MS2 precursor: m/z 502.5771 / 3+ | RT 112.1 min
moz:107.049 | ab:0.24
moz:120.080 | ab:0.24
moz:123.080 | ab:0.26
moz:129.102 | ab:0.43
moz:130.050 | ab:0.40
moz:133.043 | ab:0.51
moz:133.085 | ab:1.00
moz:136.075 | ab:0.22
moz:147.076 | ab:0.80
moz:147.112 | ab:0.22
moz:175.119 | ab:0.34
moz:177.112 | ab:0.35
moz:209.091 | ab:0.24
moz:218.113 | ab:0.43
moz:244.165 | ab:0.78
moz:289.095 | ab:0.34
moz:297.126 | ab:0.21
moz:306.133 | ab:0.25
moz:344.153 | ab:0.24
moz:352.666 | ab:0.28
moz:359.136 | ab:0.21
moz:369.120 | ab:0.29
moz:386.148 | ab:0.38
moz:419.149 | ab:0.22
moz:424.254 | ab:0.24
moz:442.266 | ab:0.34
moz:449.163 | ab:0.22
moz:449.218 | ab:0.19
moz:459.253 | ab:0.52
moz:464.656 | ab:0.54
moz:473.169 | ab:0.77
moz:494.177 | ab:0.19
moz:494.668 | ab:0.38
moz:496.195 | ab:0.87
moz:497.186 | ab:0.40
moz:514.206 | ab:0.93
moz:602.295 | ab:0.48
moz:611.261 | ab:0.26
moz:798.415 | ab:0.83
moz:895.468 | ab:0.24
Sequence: QPC[Carbamidomethyl]QPPPVC[Carbamidomethyl]PTPK
Match confidence: almost certain
Mods: carbamidomethylation on C3 and carbamidomethylation on C9; Molecular formula: C65H104N18O19S2; Error: -4.8 ppm; Matched intensity: 44%; Backbone bonds with an ion: 8 of 12; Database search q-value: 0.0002
Peak labels: 147.11 y1, 244.17 y2, 442.27 y4, 602.30 y5, 798.42 y7, 895.47 y8, 386.15 b3, 514.21 b4, 611.26 b5, 129.10 y1-H2O, 424.25 y4-H2O, 209.09 b2-NH3, 369.12 b3-NH3, 496.20 b4-H2O, 359.14 int. C[Carbamidomethyl]PT, 133.04 immonium C(cam)

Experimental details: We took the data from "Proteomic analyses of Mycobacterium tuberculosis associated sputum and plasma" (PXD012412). The study covers Mycobacterium tuberculosis and Homo sapiens. Experimental condition: extract: FASP tryptic digest. Protease for the digest: trypsin. These are HCD spectra acquired on Q Exactive.